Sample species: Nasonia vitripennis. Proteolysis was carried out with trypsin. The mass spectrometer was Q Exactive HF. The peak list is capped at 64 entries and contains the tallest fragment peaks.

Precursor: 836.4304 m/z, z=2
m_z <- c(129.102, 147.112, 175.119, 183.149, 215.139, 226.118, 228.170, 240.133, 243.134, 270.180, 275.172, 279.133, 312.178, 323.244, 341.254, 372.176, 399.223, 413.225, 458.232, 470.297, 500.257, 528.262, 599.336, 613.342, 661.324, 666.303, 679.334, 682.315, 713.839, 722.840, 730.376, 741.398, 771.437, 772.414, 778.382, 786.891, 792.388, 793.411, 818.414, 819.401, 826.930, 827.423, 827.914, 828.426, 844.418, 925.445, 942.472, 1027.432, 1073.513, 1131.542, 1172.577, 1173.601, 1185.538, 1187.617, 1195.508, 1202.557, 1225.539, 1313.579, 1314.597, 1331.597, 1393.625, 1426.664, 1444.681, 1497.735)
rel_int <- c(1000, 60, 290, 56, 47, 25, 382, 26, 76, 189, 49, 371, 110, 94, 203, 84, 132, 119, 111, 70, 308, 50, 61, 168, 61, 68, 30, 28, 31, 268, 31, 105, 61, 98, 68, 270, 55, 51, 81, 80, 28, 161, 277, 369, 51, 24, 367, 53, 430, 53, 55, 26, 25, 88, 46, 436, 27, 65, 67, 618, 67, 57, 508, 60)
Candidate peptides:
  VKIEEMNSQLSTHR: 99%
Mods: none
Bonds covered: 13 of 13
Source protein: V-type proton ATPase subunit G (100119565, A0A7M7HH86)
Position in protein: 79-92
Measured neutral mass: 1670.846 Da
Peak identities:
* 175.12 = y1
* 215.14 = int IE-28
* 228.17 = b2
* 243.13 = int IE
* 312.18 = y2
* 323.24 = b3-18
* 341.25 = b3
* 372.18 = int IEE
* 413.23 = y3
* 470.30 = b4
* 500.26 = y4
* 599.34 = b5
* 613.34 = y5
* 666.30 = y11^2+
* 713.84 = y12-18^2+
* 722.84 = y12^2+
* 730.38 = b6
* 741.40 = y6
* 778.38 = y13-17^2+
* 786.89 = y13^2+
* 827.42 = precursor-18^2+
* 827.91 = precursor-17^2+
* 828.43 = y7
* 844.42 = b7
* 925.45 = y8-17
* 942.47 = y8
* 1073.51 = y9
* 1185.54 = y10-17
* 1202.56 = y10
* 1313.58 = y11-18
* 1331.60 = y11
* 1426.66 = y12-18
* 1444.68 = y12
* 1497.74 = b13